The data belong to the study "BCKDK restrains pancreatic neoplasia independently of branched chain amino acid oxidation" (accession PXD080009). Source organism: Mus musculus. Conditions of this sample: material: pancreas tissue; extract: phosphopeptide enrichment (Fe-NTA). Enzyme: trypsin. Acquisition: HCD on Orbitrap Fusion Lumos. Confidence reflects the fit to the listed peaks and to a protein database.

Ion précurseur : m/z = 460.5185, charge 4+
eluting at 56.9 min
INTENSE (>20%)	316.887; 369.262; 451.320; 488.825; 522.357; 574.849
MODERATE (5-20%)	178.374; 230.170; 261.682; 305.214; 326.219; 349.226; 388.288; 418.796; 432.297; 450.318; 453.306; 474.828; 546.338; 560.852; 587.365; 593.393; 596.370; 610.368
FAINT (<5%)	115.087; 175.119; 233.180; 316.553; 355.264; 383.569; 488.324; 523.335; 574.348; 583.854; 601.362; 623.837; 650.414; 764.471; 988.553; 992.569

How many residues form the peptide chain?
It contains 9 residues.

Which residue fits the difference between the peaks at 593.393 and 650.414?
The residue mass of glycine (G) is 57.021, which matches the gap of 57.021.

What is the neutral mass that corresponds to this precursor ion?
1838.045 Da. Working: subtract the proton mass 1.00728 from the m/z, then multiply by 4.

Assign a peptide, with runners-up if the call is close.
[TMTpro]-K[TMTpro]VS[Phospho]ADGAAK[TMTpro]
Posterior probability: 99%

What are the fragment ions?
451.320 y1, 574.849 b6-98^2, 522.357 y2, 488.825 b4-98^2, 369.262 b1^2, 305.214 whole tag, 546.338 b5-98^2, 610.368 b7-98^2, 453.306 b3-98^2, 418.796 b2^2, 261.682 y2^2, 593.393 y3, 623.837 b6^2, 650.414 y4

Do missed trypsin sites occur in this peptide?
1 missed: after K1.